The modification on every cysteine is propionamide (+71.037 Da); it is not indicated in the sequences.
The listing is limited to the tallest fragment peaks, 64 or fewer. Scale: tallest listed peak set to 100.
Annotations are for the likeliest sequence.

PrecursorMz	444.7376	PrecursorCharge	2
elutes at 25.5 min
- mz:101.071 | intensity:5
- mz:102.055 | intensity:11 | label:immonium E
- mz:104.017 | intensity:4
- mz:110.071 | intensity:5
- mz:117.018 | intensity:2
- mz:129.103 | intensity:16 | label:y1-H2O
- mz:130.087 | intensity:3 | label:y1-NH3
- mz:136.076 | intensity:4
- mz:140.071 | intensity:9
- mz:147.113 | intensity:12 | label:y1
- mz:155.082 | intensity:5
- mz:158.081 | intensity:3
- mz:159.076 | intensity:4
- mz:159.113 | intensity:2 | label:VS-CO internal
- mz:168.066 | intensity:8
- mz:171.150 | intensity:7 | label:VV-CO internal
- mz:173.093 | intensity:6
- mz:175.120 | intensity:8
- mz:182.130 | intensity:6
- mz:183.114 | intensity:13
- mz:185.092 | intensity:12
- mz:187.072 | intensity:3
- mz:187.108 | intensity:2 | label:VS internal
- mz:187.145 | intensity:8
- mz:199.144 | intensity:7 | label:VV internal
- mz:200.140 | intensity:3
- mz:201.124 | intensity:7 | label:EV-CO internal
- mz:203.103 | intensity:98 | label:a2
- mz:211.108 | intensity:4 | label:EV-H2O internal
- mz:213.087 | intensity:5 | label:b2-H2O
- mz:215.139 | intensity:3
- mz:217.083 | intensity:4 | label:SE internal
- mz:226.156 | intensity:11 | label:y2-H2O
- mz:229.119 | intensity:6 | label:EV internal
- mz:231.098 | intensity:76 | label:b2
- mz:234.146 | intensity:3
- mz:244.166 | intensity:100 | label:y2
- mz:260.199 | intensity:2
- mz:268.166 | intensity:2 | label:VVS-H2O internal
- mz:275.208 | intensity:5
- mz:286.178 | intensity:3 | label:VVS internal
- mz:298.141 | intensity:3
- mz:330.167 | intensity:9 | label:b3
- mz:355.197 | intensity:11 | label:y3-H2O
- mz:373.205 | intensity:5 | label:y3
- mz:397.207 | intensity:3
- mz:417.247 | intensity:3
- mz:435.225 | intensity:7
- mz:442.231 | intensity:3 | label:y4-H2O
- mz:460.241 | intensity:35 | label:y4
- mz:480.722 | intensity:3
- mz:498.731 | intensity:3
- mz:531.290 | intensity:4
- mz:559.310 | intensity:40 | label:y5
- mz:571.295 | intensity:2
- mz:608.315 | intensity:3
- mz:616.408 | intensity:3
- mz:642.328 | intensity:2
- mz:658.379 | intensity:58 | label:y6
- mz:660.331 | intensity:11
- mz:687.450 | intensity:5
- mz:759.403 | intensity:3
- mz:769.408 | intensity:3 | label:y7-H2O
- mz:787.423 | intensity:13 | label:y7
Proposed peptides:
1. TEVVSEPK 99%
PTMs: none
Molecular formula: C38H65N9O15
Calculated mass: 887.4600 Da
Explained intensity: 76%
Bond coverage: 7 of 7
Measured neutral mass: 887.461 Da
Residues the ladder does not order: none

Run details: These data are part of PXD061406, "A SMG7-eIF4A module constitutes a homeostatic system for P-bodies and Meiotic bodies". The biological material was derived from Arabidopsis thaliana. The digestion used trypsin. Mass spectrometer: LTQ Orbitrap Elite. Fragmentation method: HCD.